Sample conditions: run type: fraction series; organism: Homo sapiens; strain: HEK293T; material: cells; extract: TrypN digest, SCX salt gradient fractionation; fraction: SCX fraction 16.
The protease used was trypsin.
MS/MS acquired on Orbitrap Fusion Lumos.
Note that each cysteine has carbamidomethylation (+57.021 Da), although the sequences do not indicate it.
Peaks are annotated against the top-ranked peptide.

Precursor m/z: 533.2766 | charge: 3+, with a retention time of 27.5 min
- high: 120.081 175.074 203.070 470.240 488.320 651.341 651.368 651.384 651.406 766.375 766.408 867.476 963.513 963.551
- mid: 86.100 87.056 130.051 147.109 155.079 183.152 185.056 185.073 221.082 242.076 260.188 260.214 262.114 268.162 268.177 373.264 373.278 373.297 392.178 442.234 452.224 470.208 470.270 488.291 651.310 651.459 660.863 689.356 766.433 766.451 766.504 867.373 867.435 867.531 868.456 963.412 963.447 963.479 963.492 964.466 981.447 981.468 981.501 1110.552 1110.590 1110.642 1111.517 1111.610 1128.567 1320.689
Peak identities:
147.109: y1 +K
260.188: y2 +L
373.278: y3 +I
488.320: y4 +D
651.368: y5 +Y
766.408: y6 +D
867.435: y7 +T
981.501: y8 +N
1128.567: y9 +F
203.070: b2 +DS
470.240: b5 +GPL
963.479: y8-H2O
964.466: y8-NH3
1110.552: y9-H2O
1111.517: y9-NH3
1320.689: y11-H2O
660.863: y11-H2O++
689.356: y12-H2O++
185.056: b2-H2O
242.076: b3-H2O
452.224: b5-H2O
175.074: a2
442.234: a5
86.100: Imm-L/I
87.056: Imm-N
120.081: Imm-F
Best match: DSGPLFNTDYDILK
Confidence: 0.99
Modified residues: none
Calculated monoisotopic mass: 1596.7672 Da
Intensity explained: 47%
Observed mass: 1596.808 Da
Order taken from the database: D1-S2, G3-L5